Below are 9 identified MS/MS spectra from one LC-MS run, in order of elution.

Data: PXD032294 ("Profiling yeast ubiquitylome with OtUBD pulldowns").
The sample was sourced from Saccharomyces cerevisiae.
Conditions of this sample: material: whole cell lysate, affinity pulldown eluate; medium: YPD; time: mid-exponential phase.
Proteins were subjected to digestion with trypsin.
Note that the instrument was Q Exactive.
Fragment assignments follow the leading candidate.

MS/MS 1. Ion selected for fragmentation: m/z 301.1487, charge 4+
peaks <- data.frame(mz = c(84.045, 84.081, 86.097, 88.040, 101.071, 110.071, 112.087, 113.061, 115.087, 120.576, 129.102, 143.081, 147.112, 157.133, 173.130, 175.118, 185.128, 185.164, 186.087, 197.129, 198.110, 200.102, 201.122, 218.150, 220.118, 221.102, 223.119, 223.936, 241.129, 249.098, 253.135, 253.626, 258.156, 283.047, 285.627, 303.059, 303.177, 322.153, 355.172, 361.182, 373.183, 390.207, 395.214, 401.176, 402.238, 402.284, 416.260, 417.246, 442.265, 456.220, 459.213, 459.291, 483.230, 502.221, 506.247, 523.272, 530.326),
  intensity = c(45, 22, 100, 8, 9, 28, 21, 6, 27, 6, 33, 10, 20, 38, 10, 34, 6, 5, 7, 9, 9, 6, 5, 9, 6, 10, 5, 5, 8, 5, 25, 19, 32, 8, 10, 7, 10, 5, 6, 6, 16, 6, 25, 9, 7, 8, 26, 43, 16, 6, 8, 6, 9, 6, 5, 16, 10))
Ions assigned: {"86.097": "immonium L/I", "84.045": "immonium E-H2O", "175.118": "y1", "258.156": "b2", "110.071": "immonium H", "395.214": "y3-CH4SO", "112.087": "immonium R-NH3", "523.272": "y4-CH4SO", "373.183": "b3", "285.627": "y4-NH3++", "101.071": "immonium Q", "401.176": "RDE internal", "88.040": "immonium D", "459.213": "y3", "241.129": "b2-NH3", "120.576": "b2-H2O++", "502.221": "b4", "355.172": "b3-H2O", "322.153": "y2"}
First choice: TRDEIQHM[+15.9949]R
Confidence in the match: 99%

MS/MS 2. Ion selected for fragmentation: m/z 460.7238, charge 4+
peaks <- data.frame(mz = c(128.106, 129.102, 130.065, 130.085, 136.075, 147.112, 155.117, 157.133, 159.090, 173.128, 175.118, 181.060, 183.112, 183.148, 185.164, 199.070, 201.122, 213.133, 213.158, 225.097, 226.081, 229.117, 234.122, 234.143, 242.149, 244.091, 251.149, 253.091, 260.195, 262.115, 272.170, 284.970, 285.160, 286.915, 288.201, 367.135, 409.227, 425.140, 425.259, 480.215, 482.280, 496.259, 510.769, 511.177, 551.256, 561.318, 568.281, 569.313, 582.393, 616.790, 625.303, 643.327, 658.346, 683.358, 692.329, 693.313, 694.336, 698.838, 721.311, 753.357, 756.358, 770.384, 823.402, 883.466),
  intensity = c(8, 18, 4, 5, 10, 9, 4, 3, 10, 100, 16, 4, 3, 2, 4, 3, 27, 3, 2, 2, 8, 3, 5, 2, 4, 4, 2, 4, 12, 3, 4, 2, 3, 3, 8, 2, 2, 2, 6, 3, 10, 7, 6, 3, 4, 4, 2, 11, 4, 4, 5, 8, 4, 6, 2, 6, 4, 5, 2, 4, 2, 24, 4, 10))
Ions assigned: {"173.128": "a2", "201.122": "b2", "770.384": "y7", "175.118": "y1", "569.313": "y5", "482.280": "y4", "883.466": "y8", "288.201": "y2", "226.081": "EN-H2O internal", "510.769": "y9++", "683.358": "y6", "425.259": "y3", "234.122": "NF-CO internal", "698.838": "y12++", "625.303": "y11++", "253.091": "DH internal", "244.091": "EN internal", "753.357": "y7-NH3", "616.790": "y11-NH3++", "229.117": "VE internal", "183.112": "b2-H2O", "480.215": "NDHL internal", "285.160": "y5++", "213.133": "y3++", "262.115": "NF internal", "251.149": "HL internal", "568.281": "y10++", "225.097": "DH-CO internal", "367.135": "NDH internal"}
First choice: TVENFNDHLSNSGHIR
Confidence in the match: 99%

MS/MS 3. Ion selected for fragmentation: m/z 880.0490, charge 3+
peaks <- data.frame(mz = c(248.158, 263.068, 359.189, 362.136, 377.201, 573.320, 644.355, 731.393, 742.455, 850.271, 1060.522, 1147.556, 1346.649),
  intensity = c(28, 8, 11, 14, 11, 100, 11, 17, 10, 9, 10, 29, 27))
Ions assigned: {"573.320": "y5", "1147.556": "y11", "248.158": "y2", "1346.649": "y13", "731.393": "y7", "362.136": "b3", "644.355": "y6", "359.189": "y3-H2O", "377.201": "y3", "1060.522": "y10", "850.271": "b7", "263.068": "b2"}
First choice: M[+15.9949]DVDEDESQNIAQSSNQSAPVETK
Confidence in the match: 90%

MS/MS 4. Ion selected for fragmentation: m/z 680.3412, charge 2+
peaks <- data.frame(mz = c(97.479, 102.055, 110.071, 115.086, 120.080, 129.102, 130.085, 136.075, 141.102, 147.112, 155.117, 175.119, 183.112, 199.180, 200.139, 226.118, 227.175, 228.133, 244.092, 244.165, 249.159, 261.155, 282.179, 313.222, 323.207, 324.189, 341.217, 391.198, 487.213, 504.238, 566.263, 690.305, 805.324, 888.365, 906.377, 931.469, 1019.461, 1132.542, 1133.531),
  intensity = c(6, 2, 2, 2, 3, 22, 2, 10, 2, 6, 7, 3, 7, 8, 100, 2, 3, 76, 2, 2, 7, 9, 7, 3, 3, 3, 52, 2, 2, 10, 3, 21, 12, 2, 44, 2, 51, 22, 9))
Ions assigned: {"200.139": "a2", "228.133": "b2", "341.217": "b3", "1019.461": "y9", "906.377": "y8", "1132.542": "y10", "129.102": "y1-H2O", "690.305": "y6", "805.324": "y7", "504.238": "y4", "261.155": "y2", "199.180": "LI-CO internal", "147.112": "y1", "313.222": "a3", "324.189": "b3-NH3", "323.207": "b3-H2O", "227.175": "LI internal", "487.213": "y4-NH3", "102.055": "immonium E", "130.085": "y1-NH3", "244.092": "EN internal", "888.365": "y8-H2O"}
First choice: NLILTDGENENK
Confidence in the match: 99%

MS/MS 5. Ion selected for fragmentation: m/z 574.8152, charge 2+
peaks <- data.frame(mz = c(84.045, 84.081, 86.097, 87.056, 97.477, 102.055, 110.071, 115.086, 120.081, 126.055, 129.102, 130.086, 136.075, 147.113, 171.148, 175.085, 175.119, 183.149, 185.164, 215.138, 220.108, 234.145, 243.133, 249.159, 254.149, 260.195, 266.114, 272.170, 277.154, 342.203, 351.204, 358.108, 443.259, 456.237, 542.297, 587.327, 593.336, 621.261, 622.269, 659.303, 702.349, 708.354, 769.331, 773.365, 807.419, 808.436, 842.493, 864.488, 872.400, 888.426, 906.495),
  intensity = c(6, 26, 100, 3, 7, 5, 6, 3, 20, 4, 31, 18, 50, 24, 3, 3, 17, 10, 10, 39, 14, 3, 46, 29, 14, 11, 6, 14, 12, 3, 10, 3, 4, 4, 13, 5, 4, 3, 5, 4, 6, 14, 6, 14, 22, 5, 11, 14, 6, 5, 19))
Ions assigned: {"86.097": "immonium L/I", "243.133": "b2", "215.138": "a2", "129.102": "y1-H2O", "84.081": "immonium K-NH3", "147.113": "y1", "807.419": "y7", "906.495": "y8", "130.086": "y1-NH3", "708.354": "y6", "260.195": "y2", "842.493": "y8-CH4SO", "84.045": "immonium E-H2O", "102.055": "immonium E", "593.336": "y5", "342.203": "b3"}
First choice: LEVVDM[+15.9949]SVLK
Confidence in the match: 99%

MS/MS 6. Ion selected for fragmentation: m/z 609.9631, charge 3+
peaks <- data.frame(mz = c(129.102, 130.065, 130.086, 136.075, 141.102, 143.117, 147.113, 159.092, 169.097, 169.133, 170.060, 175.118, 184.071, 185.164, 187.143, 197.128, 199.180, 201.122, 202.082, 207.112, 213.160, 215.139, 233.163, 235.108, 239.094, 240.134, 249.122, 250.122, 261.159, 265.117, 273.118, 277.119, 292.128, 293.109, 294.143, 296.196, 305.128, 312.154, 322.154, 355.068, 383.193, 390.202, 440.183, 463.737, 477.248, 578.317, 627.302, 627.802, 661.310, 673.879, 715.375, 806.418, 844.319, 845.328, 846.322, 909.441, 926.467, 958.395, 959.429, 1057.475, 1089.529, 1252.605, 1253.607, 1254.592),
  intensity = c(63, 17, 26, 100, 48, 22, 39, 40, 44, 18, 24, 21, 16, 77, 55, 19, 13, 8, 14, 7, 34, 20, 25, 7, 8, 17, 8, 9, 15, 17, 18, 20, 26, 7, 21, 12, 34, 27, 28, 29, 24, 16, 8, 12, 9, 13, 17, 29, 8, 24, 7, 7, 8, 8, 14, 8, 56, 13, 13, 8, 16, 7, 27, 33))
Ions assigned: {"136.075": "immonium Y", "129.102": "y1-H2O", "926.467": "y8", "159.092": "immonium W", "147.113": "y1", "322.154": "a2", "130.086": "y1-NH3", "1089.529": "y9", "390.202": "EFL internal", "578.317": "y5", "463.737": "y8++", "909.441": "y8-NH3", "440.183": "YEF internal", "715.375": "y6"}
First choice: WYEFLYPNHTTQTK
Confidence in the match: 90%

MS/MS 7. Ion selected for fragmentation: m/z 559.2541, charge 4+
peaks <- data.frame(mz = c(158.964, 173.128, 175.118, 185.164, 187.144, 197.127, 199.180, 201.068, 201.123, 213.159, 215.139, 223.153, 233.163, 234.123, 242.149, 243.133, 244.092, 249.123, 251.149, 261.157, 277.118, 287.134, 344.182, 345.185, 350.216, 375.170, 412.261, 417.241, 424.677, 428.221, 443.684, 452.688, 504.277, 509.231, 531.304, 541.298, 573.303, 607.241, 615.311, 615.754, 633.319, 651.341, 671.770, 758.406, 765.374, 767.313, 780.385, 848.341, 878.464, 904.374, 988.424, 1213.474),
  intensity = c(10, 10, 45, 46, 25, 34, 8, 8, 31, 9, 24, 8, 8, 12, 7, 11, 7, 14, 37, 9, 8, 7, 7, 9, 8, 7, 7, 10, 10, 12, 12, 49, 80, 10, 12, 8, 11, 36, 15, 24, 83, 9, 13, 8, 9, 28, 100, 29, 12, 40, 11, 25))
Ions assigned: {"780.385": "y6", "633.319": "y5", "504.277": "y4", "175.118": "y1", "251.149": "b2", "607.241": "b10++", "201.123": "SL internal", "848.341": "b7", "1213.474": "b10", "215.139": "LE-CO internal", "615.311": "y5-H2O", "249.123": "FE-CO internal", "243.133": "LE internal", "173.128": "SL-CO internal", "424.677": "b7++", "417.241": "y3", "261.157": "IF internal", "223.153": "a2", "277.118": "FE internal", "233.163": "IF-CO internal", "287.134": "y2-NH3", "244.092": "DQ internal", "242.149": "QI internal"}
First choice: LHETHDDYSDQIFESLER
Confidence in the match: 90%

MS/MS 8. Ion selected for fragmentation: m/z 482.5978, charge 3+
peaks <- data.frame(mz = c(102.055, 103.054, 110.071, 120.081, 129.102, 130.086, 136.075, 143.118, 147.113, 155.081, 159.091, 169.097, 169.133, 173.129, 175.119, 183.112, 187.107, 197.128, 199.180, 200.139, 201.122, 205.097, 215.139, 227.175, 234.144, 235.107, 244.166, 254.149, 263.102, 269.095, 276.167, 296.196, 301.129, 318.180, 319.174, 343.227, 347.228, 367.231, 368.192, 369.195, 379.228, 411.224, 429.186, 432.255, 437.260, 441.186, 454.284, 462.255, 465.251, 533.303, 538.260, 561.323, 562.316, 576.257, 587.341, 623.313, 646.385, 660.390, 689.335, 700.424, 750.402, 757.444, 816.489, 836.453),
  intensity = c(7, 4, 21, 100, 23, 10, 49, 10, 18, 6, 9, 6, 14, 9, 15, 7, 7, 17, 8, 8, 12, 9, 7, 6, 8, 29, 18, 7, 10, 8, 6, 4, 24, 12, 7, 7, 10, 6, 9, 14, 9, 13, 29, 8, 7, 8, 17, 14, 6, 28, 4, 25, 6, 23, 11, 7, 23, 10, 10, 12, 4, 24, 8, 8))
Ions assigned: {"120.081": "immonium F", "136.075": "immonium Y", "429.186": "b3", "561.323": "y5", "757.444": "y7", "301.129": "b2", "129.102": "y1-H2O", "576.257": "b4", "110.071": "immonium H", "147.113": "y1", "197.128": "PV internal", "169.133": "PV-CO internal", "462.255": "y4", "411.224": "PVVD internal", "201.122": "LS internal", "130.086": "y1-NH3", "689.335": "b5", "347.228": "y3", "660.390": "y6", "379.228": "y7++", "173.129": "LS-CO internal", "234.144": "y2", "183.112": "LS-H2O internal", "296.196": "PVV internal"}
First choice: YHQFLPVVDLSK
Confidence in the match: 99%

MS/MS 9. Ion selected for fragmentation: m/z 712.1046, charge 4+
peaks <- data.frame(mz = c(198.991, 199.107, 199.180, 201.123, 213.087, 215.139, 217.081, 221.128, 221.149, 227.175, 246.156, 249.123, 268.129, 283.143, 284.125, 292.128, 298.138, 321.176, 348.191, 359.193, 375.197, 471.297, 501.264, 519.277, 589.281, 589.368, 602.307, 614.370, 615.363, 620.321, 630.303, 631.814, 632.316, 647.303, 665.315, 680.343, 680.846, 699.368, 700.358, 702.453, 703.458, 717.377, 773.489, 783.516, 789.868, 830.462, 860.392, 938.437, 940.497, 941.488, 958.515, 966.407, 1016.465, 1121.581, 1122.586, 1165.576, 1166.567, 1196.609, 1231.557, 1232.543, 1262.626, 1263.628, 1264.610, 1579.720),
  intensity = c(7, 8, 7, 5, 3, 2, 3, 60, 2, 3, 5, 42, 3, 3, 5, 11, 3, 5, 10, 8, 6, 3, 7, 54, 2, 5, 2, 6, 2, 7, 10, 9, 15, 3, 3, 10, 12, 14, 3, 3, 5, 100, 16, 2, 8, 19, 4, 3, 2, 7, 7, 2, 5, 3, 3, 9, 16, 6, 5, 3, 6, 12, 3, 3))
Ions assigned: {"717.377": "y7", "221.128": "a2", "519.277": "y5", "249.123": "b2", "830.462": "y8", "699.368": "y7-H2O", "292.128": "YQ internal", "348.191": "b3", "359.193": "y7++", "199.107": "PT internal", "958.515": "y9", "620.321": "y6", "941.488": "y9-NH3", "501.264": "y5-H2O", "321.176": "y3", "647.303": "b6-H2O", "217.081": "SE internal", "665.315": "b6", "1122.586": "y10 M+1", "1121.581": "y10", "602.307": "y6-H2O"}
First choice: TFVSETANDIEKNQFYQLPTPTSSK
Confidence in the match: 90%